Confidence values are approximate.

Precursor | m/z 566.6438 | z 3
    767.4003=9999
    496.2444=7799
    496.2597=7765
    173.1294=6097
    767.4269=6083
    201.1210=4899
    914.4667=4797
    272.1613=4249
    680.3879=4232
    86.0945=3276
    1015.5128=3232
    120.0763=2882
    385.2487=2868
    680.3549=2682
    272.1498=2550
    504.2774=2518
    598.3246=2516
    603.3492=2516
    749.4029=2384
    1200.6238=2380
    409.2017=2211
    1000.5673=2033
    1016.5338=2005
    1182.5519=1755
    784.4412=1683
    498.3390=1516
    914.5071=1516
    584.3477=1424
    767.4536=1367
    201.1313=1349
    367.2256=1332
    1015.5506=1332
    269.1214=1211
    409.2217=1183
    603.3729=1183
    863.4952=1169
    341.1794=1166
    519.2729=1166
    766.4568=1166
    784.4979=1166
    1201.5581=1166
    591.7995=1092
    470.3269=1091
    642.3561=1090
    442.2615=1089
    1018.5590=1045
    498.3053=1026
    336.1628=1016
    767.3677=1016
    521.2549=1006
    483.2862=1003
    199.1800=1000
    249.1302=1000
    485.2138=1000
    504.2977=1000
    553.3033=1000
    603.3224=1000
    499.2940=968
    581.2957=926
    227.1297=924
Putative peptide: SLALLGQTFSLASSFR, confident
Cleavages seen: 10 of 15
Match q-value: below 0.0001
Protein match: SURP and G-patch domain-containing protein 2 (SUGP2, Q8IX01)
Species: Homo sapiens
Observed mass: 1696.910 Da
Fragment ions:
    767.4003=9999 (y7)
    496.2444=7799 (y4)
    496.2597=7765 (?)
    173.1294=6097 (a2)
    767.4269=6083 (b8-17)
    201.1210=4899 (b2)
    914.4667=4797 (y8)
    272.1613=4249 (b3)
    680.3879=4232 (?)
    86.0945=3276 (immonium L/I)
    1015.5128=3232 (y9)
    120.0763=2882 (?)
    385.2487=2868 (b4)
    680.3549=2682 (?)
    272.1498=2550 (?)
    504.2774=2518 (?)
    598.3246=2516 (?)
    603.3492=2516 (?)
    749.4029=2384 (y14^2+)
    1200.6238=2380 (y11)
    409.2017=2211 (?)
    1000.5673=2033 (?)
    1016.5338=2005 (?)
    1182.5519=1755 (?)
    784.4412=1683 (b8)
    498.3390=1516 (?)
    914.5071=1516 (b9-17)
    584.3477=1424 (?)
    767.4536=1367 (?)
    201.1313=1349 (?)
    367.2256=1332 (b4-18)
    1015.5506=1332 (?)
    269.1214=1211 (?)
    409.2217=1183 (y3)
    603.3729=1183 (?)
    863.4952=1169 (?)
    341.1794=1166 (?)
    519.2729=1166 (?)
    766.4568=1166 (b8-18)
    784.4979=1166 (?)
    1201.5581=1166 (?)
    591.7995=1092 (y11-18^2+)
    470.3269=1091 (?)
    642.3561=1090 (?)
    442.2615=1089 (?)
    1018.5590=1045 (b10)
    498.3053=1026 (?)
    336.1628=1016 (?)
    767.3677=1016 (?)
    521.2549=1006 (?)
    483.2862=1003 (?)
    199.1800=1000 (?)
    249.1302=1000 (?)
    485.2138=1000 (?)
    504.2977=1000 (?)
    553.3033=1000 (?)
    603.3224=1000 (?)
    499.2940=968 (?)
    581.2957=926 (?)
    227.1297=924 (?)

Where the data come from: The sample material stems from Homo sapiens. Protein digestion was performed with trypsin. Run on TripleTOF 5600.